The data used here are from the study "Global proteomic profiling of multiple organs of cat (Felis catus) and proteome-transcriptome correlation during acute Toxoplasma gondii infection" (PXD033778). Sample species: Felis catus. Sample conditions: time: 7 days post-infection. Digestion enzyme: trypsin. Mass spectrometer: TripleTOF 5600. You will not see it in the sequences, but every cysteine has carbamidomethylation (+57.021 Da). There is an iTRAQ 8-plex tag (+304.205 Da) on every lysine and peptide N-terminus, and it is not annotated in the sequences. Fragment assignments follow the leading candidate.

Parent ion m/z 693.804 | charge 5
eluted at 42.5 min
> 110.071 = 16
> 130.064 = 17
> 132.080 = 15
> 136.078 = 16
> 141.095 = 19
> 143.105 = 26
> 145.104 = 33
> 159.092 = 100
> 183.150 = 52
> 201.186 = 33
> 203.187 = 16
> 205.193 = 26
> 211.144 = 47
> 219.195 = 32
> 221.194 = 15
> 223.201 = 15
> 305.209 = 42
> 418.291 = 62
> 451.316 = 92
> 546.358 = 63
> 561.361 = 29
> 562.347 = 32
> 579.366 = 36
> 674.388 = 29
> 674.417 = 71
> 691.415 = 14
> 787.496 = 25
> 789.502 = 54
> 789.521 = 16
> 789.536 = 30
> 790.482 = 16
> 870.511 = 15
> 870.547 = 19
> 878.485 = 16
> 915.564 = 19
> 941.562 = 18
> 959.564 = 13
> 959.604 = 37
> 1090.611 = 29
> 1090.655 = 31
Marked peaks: 451.316: y1 +K, 579.366: y2 +Q, 789.521: y4 +PL, 418.291: b1 +L, 546.358: b2 +Q, 674.417: b3 +Q, 787.496: b4 +L, 959.564: b6 +TA, 1090.611: b7 +M, 561.361: y2-H2O, 562.347: y2-NH3, 870.547: b5-H2O, 941.562: b6-H2O, 183.150: PL-CO internal, 211.144: PL internal, 159.092: Imm-W, 305.209: whole tag
Best hit: LQQLTAMWLSDNQSKPLIPLQK (confidence 90%)
PTMs: only the fixed ones
Theoretical neutral mass: 3463.9993 Da
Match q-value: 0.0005
Species: Felis catus
Residues whose order the peaks leave open: T5-A6, W8-I18, P19-L20